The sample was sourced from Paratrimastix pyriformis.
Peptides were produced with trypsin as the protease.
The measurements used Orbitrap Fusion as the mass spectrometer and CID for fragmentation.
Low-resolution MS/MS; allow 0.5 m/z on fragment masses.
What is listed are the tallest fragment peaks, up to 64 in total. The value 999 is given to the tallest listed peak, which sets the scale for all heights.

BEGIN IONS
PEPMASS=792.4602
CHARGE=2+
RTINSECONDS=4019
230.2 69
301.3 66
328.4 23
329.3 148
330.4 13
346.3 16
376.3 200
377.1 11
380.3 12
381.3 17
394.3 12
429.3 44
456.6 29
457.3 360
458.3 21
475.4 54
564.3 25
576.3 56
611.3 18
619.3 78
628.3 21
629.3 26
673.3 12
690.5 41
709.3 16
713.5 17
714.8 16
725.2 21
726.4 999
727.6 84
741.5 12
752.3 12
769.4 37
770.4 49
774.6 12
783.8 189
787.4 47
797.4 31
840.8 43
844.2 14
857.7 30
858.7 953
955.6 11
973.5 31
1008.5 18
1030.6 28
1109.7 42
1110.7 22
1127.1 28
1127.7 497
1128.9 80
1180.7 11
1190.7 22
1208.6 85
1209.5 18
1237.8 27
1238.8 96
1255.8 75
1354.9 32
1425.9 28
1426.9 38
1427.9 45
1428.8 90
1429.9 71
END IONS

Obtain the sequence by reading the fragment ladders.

At charge 2+, a precursor m/z of 792.4602 gives a neutral mass of 1582.906 Da.

y-ion series, C-terminus onward, starting at 19.018 (water plus a proton):
y1 376.3: +357.3 = K(+229.16)
y2 475.4: +99.1 = V
y3 576.3: +100.9 = T
y4 690.5: +114.2 = N
y5 787.4: +96.9 = P
y6 858.7: +71.3 = A
y7 973.5: +114.8 = D
y8 1030.6: +57.1 = G
y9 1127.7: +97.1 = P
y10 1255.8: +128.1 = Q
Between the last y ion and the whole peptide (MH+): 328.1 = V with the terminal +229.16

From the N-terminus, the b series, with one proton (1.007) as its origin:
b1 329.3: +328.3 = V with the terminal +229.16
b2 457.3: +128.0 = Q
b ion 726.4: +269.1 = a gap that could be L/I + R
b ion 797.4: +71.0 = A
b ion 1008.5: +211.1 = a gap that could be N + P
b ion 1208.6: +200.1 = a gap that could be A + E, or L/I + S, or T + V
Last b ion to MH+ minus water: 357.3 = K(+229.16)

Matched to [TMT6plex]-VQPGDAPNTVK[TMT6plex], 1582.908 Da calc.

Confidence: secure, 99%
Matched peaks: a1 = 301.3; b1 = 329.3; y1 = 376.3; y1 iso1 = 377.1; a2 = 429.3; b2 = 457.3; y2 = 475.4; y9²⁺ = 564.3; y3 = 576.3; y10²⁺ = 628.3; y4 = 690.5; b5 = 726.4; y5-NH3 = 770.4; precursor-H2O²⁺ = 783.8; y5 = 787.4; b6 = 797.4; y6 = 858.7; y7 = 973.5; b8 = 1008.5; y8 = 1030.6; y9 = 1127.7; y9 iso1 = 1128.9; b10-H2O = 1190.7; b10 = 1208.6; b10 iso1 = 1209.5; y10-H2O = 1237.8; y10-NH3 = 1238.8; y10 = 1255.8